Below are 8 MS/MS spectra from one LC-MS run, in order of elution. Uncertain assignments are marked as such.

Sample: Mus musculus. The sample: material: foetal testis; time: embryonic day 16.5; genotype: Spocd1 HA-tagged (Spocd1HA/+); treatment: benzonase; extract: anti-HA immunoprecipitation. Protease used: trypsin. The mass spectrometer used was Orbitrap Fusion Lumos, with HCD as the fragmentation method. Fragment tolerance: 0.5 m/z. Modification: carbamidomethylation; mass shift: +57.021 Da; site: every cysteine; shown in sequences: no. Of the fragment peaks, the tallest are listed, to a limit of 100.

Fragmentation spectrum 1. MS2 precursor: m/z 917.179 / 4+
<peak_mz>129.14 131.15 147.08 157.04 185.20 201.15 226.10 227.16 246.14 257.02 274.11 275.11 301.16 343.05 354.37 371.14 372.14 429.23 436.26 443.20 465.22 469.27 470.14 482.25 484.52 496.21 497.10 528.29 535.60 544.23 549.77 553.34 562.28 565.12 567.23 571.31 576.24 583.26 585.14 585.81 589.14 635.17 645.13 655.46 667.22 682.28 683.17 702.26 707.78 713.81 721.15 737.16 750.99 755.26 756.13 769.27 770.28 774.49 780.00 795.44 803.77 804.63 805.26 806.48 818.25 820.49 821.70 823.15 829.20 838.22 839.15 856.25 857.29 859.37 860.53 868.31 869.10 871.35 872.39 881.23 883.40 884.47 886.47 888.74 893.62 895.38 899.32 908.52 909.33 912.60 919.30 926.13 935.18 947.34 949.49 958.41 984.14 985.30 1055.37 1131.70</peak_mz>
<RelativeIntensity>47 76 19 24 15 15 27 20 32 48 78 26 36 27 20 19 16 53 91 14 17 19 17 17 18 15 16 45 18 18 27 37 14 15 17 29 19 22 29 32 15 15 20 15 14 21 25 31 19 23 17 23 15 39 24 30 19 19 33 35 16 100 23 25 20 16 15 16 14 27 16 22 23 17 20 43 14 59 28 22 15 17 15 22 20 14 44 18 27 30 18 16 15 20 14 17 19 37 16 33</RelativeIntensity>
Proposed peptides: {"LCPPDGESVSSELAEENNEPQKQAPSPETDKPGK as its M+1 isotope": "98%"}
Explained peaks: 129.14 (y1-H2O); 147.08 (y1); 246.14 (a2); 274.11 (b2); 301.16 (y3); 371.14 (b3); 429.23 (y4); 436.26 (y8²⁺); 528.29 (y10²⁺); 544.23 (y5); 583.26 (b5); 769.27 (b7); 770.28 (b7 M+1); 774.49 (y7); 804.63 (y15²⁺); 856.25 (b8); 871.35 (y8); 872.39 (y8 M+1); 912.60 (p-H2O⁴⁺); 926.13 (y17²⁺); 958.41 (y9); 1055.37 (y10)

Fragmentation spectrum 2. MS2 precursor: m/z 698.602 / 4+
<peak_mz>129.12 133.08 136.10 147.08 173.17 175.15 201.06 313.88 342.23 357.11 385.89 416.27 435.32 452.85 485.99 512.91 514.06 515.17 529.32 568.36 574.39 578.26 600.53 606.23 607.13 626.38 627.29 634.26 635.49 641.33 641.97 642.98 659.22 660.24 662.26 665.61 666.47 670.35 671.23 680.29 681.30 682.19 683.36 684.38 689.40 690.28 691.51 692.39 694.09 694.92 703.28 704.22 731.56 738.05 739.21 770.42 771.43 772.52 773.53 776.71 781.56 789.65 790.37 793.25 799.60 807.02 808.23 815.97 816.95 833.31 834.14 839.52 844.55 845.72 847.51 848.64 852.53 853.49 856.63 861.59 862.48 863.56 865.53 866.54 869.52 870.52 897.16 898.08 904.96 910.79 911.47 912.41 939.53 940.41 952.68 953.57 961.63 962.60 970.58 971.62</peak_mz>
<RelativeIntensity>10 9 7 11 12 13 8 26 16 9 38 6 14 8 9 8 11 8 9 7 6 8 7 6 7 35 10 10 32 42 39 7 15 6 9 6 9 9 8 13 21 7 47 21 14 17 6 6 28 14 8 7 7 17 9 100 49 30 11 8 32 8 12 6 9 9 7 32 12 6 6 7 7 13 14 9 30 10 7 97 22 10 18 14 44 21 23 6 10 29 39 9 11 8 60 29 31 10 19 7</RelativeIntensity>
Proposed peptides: {"SLRPSEFSSSDHGSSCVTVSGPLLKR as its M+1 isotope": "99%"}
Explained peaks: 173.17 (a2); 175.15 (y1); 201.06 (b2); 313.88 (y5²⁺); 342.23 (y6²⁺); 357.11 (b3); 385.89 (y7²⁺); 416.27 (y3); 435.32 (y8²⁺); 452.85 (b8²⁺); 485.99 (y9²⁺); 529.32 (y4); 626.38 (y5); 627.29 (y5 M+1); 641.33 (b18³⁺); 670.35 (b6); 683.36 (y6); 684.38 (y6 M+1); 738.05 (b14²⁺); 770.42 (y7); 771.43 (y7 M+1); 781.56 (b15²⁺); 799.60 (y15²⁺); 852.53 (b16-H2O²⁺ or y8-NH3); 861.59 (b16²⁺); 869.52 (y8); 870.52 (y8 M+1); 910.79 (b17²⁺); 961.63 (b18²⁺); 970.58 (y9); 971.62 (y9 M+1)

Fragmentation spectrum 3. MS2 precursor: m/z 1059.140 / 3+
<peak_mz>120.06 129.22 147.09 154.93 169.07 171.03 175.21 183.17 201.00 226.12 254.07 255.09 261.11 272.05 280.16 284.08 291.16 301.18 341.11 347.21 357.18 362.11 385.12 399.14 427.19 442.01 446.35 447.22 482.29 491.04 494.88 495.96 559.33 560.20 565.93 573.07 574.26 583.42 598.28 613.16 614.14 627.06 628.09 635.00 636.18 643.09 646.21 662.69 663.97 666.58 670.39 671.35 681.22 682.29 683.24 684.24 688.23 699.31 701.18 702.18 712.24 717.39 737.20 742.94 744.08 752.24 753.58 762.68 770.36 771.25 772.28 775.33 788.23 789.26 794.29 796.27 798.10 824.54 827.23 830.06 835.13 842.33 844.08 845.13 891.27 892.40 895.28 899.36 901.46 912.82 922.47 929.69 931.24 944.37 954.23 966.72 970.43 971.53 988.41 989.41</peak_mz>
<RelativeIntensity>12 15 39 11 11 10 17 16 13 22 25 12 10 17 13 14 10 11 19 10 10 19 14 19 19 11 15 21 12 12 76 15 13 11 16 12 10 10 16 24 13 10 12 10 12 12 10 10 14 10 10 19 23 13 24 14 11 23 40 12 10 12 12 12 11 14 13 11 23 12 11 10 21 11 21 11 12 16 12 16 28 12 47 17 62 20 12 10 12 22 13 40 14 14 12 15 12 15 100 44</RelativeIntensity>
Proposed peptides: {"METPVTEPGEDSSQPGVSEQTPPGTECTVK as its M+1 isotope": "90%"}
Explained peaks: 147.09 (y1); 261.11 (b2); 347.21 (y3); 362.11 (b3); 494.88 (y9²⁺); 636.18 (y5); 737.20 (y6); 788.23 (b7); 789.26 (b7 M+1); 794.29 (y7); 844.08 (y16²⁺); 891.27 (y8); 892.40 (y8 M+1); 970.43 (y9-H2O or b19-H2O²⁺); 988.41 (y9); 989.41 (y9 M+1)

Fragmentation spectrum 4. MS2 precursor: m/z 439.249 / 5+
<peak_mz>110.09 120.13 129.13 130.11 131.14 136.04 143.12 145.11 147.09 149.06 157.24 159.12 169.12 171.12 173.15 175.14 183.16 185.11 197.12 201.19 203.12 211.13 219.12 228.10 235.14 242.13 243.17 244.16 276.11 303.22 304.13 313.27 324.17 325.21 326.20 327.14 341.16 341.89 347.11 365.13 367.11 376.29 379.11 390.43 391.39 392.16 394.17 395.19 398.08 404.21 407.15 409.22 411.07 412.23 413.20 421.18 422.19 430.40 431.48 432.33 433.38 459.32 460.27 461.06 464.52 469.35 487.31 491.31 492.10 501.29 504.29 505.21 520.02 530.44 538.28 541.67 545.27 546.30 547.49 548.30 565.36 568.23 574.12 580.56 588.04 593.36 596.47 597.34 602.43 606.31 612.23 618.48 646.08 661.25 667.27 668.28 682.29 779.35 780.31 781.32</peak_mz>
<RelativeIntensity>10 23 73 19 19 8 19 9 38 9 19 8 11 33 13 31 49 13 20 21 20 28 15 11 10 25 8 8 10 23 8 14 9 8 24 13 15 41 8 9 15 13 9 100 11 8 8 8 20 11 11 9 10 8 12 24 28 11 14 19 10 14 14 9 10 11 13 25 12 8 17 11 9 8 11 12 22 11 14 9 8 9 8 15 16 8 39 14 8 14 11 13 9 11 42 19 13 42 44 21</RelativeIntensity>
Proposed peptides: {"LGAVGGN[+0.9840]GFKVPLTTPHLEKR": "90%"}
Explained peaks: 110.09 (immonium H); 120.13 (immonium F); 143.12 (a2); 171.12 (b2); 175.14 (y1); 242.13 (b3); 303.22 (y2); 341.16 (b4); 341.89 (y5²⁺); 390.43 (y6²⁺); 432.33 (y3); 501.29 (b11²⁺); 545.27 (y4); 546.30 (y4 M+1); 596.47 (y10²⁺); 606.31 (b13²⁺); 646.08 (y11²⁺); 682.29 (y5); 779.35 (y6)

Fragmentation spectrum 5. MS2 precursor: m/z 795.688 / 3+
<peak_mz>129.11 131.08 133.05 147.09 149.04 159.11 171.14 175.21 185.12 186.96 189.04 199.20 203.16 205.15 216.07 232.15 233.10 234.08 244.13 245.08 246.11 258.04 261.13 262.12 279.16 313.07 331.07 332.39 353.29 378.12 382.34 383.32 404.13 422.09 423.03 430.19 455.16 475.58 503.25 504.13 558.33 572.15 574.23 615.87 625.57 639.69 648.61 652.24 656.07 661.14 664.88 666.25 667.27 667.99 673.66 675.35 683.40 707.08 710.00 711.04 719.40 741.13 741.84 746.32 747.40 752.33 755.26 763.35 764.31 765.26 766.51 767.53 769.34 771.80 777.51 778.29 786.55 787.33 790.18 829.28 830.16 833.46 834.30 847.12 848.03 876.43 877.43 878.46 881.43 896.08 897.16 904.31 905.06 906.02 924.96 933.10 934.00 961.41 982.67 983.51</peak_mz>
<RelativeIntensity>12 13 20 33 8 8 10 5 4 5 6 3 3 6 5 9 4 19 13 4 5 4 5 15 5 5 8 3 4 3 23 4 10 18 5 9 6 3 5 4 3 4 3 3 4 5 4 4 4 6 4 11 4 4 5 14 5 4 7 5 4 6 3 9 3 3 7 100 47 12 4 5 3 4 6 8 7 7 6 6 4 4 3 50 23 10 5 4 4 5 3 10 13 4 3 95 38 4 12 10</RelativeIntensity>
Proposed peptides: {"CTCVGN[+0.9840]GRGEWACIPYSQLR": "99%"}
Explained peaks: 133.05 (a1); 159.11 (immonium W); 234.08 (a2); 244.13 (b2-H2O); 262.12 (b2); 382.34 (y6²⁺); 404.13 (b3-H2O); 422.09 (b3); 423.03 (b3 M+1); 503.25 (y4); 639.69 (b11²⁺); 666.25 (y5 or b12-H2O²⁺); 675.35 (b12²⁺); 746.32 (y6-NH3 or b13-H2O²⁺); 755.26 (b13²⁺); 763.35 (y6); 764.31 (y6 M+1); 847.12 (y14²⁺); 876.43 (y7); 877.43 (y7 M+1); 904.31 (y15²⁺); 933.10 (y16²⁺); 982.67 (y17²⁺)

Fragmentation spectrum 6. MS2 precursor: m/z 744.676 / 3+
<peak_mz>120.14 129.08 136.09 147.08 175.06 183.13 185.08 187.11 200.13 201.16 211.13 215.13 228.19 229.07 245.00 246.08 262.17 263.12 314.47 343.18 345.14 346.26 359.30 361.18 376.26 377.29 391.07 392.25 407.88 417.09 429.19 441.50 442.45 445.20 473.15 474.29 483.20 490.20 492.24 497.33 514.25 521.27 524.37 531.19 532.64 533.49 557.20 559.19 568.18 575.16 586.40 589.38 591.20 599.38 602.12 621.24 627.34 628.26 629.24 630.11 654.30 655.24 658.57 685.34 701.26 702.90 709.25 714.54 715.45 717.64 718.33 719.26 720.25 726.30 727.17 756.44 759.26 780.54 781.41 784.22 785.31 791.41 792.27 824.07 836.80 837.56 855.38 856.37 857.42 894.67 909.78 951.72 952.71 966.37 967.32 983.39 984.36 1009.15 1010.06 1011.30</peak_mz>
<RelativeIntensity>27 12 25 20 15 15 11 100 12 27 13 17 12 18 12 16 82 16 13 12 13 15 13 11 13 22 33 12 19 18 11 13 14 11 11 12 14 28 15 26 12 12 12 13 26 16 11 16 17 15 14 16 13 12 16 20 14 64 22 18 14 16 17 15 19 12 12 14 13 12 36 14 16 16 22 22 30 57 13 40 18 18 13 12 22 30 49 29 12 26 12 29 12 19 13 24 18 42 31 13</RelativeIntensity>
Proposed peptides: {"FNEVSCQQAAIQAYEDMVK as its M+1 isotope": "99%"}
Explained peaks: 136.09 (immonium Y); 147.08 (y1); 246.08 (y2); 262.17 (b2); 377.29 (y3); 391.07 (b3); 490.20 (b4); 492.24 (y4); 559.19 (b5-H2O or b10-H2O²⁺); 568.18 (b10²⁺); 621.24 (y5); 784.22 (y6); 785.31 (y6 M+1); 855.38 (y7); 856.37 (y7 M+1); 983.39 (y8); 984.36 (y8 M+1)

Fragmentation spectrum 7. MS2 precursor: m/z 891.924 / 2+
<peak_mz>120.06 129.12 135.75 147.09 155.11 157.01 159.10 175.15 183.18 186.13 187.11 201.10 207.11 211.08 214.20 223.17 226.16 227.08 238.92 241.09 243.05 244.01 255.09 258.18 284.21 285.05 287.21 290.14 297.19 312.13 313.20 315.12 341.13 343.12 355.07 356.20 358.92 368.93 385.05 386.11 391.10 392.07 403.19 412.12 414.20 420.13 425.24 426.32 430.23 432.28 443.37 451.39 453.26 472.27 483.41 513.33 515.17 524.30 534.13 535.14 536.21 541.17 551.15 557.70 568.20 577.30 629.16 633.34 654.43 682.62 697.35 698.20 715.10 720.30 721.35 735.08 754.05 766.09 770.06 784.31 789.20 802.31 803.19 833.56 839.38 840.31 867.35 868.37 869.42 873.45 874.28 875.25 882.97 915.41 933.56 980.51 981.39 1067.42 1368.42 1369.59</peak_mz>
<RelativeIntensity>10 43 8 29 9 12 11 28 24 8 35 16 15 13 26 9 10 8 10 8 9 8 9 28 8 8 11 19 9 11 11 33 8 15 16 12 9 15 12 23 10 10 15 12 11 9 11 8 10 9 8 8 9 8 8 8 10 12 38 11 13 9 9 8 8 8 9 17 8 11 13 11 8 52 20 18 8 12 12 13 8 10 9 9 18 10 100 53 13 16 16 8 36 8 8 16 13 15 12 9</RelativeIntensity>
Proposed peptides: {"GVGEAGDESIFSVMIDR as its M+1 isotope": "99%"}
Explained peaks: 120.06 (immonium F); 129.12 (a2); 157.01 (b2); 175.15 (y1); 186.13 (a3); 214.20 (b3); 290.14 (y2); 315.12 (a4); 343.12 (b4); 386.11 (a5 or y3-NH3); 403.19 (y3); 414.20 (b5); 443.37 (a6); 453.26 (b6-H2O); 534.13 (y4); 535.14 (y4 M+1); 568.20 (b7-H2O); 633.34 (y5); 697.35 (b8-H2O); 715.10 (b8); 720.30 (y6); 721.35 (y6 M+1); 784.31 (b9-H2O); 802.31 (b9); 867.35 (y7); 868.37 (y7 M+1); 915.41 (b10); 980.51 (y8); 1067.42 (y9)

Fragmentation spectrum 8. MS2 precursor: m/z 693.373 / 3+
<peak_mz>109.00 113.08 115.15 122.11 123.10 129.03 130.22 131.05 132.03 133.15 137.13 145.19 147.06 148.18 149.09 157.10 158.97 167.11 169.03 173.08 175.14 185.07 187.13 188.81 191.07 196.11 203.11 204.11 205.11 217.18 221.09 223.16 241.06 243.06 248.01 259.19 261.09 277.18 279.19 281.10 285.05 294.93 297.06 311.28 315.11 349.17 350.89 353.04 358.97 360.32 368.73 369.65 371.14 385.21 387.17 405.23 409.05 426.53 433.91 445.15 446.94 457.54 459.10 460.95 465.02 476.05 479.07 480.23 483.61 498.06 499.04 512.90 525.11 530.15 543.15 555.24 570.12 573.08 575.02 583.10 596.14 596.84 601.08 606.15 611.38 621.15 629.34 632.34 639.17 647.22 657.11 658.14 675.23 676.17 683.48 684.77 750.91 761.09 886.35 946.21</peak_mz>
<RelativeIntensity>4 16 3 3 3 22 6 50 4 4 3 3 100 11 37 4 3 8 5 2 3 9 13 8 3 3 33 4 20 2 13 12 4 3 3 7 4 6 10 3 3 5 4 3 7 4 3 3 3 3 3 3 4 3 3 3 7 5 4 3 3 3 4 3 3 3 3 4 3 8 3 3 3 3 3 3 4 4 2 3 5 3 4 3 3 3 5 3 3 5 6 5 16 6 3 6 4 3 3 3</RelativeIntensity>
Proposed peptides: unidentified